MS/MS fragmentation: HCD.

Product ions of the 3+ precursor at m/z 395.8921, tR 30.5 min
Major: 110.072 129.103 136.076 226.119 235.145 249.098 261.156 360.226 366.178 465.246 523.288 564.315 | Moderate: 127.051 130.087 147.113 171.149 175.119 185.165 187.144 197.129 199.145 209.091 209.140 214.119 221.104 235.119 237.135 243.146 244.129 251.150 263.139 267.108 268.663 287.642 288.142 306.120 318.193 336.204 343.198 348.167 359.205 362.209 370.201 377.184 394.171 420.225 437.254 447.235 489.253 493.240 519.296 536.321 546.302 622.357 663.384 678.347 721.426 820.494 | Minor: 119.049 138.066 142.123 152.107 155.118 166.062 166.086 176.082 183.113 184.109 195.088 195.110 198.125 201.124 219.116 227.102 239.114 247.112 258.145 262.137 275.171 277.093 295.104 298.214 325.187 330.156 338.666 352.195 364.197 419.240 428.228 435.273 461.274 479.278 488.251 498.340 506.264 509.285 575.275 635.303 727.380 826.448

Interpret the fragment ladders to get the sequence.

The neutral mass calculated from the precursor m/z 395.8921 and charge 3+ is 1184.654 Da.

Stepping through the y ions from the C-terminus, beginning from water plus a proton (19.018):
y1 147.113: +128.095 = K
y2 261.156: +114.043 = N
y3 360.226: +99.070 = V
y4 523.288: +163.062 = Y
y5 622.357: +99.069 = V
y6 721.426: +99.069 = V
y7 820.494: +99.068 = V
Delta (MH+ - last y): 365.17 = a stretch of undetermined residues

b series, reading in from the N-terminus, initial value a proton (1.007):
b 366.178: +365.171 = a stretch of undetermined residues
b 465.246: +99.068 = V
b 564.315: +99.069 = V
b 663.384: +99.069 = V
b 826.448: +163.064 = Y
Between the last b ion and the whole peptide (MH+ - H2O): 341.20 = a stretch of undetermined residues

These singly charged ions give only part of the sequence: [365.171]VVVYVNK.

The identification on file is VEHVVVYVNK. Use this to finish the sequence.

Gap 365.171 -> VEH (365.170)
Calculated mass 1184.655 Da; observed 1184.654 Da.

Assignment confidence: confident, 99%
Matched peaks:
immonium H	110.072
y1-H2O+	129.103
y1-NH3+	130.087
immonium Y	136.076
y1+	147.113
int(VV-CO)	171.149
int(VV)	199.145
a2+	201.124
int(HV-CO)	209.140
int(VN)	214.119
int(VY-CO)	235.145
int(HV)	237.135
int(EH-CO)	239.114
y2-H2O+	243.146
y2-NH3+	244.129
int(EH-H2O)	249.098
y2+	261.156
int(VY)	263.139
int(EH)	267.108
int(VVV)	298.214
int(HVV)	336.204
y3-NH3+	343.198
b3-H2O+	348.167
y3+	360.226
int(VVY)	362.209
b3+	366.178
int(YVN)	377.184
int(HVVV)	435.273
a4+	437.254
b4-H2O+	447.235
int(VVVY)	461.274
b4+	465.246
y8++	479.278
y4-NH3+	506.264
y4+	523.288
a5+	536.321
b5-H2O+	546.302
b5+	564.315
y5+	622.357
b6+	663.384
y6+	721.426
y7+	820.494
b7+	826.448